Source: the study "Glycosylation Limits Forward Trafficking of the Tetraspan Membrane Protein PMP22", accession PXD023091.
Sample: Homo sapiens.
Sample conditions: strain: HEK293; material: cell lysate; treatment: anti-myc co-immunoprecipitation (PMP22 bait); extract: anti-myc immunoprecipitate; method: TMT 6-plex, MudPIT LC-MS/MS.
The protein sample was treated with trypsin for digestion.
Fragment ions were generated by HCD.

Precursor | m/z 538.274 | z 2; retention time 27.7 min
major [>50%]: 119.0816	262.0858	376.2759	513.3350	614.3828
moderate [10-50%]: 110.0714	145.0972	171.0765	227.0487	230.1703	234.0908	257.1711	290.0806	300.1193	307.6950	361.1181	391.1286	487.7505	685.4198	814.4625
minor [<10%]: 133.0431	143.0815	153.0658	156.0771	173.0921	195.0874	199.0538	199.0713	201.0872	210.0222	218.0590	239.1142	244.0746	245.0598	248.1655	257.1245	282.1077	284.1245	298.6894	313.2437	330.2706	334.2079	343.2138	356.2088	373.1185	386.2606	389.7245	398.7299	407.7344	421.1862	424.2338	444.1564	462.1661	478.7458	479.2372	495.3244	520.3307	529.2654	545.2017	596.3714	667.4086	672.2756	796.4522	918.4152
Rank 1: M(+15.99)NEAHTK(+229.16)
Assignment confidence: 75%
Runners-up: -
Neutral mass: 1074.533 Da
Annotation:
376.2759,y_1
614.3828,y_3
685.4198,y_4
343.2138,y_4 2+
814.4625,y_5
407.7344,y_5 2+
262.0858,b_2
391.1286,b_3
462.1661,b_4
300.1193,b_5 2+
596.3714,y_3-H2O
667.4086,y_4-H2O
334.2079,y_4-H2O 2+
796.4522,y_5-H2O
398.7299,y_5-H2O 2+
244.0746,b_2-H2O
245.0598,b_2-NH3
373.1185,b_3-H2O
444.1564,b_4-H2O
234.0908,a_2
529.2654,precursor-H2O 2+
173.0921,EA-CO internal
201.0872,EA internal
239.1142,HT internal
110.0714,H immonium
230.1703,tag ion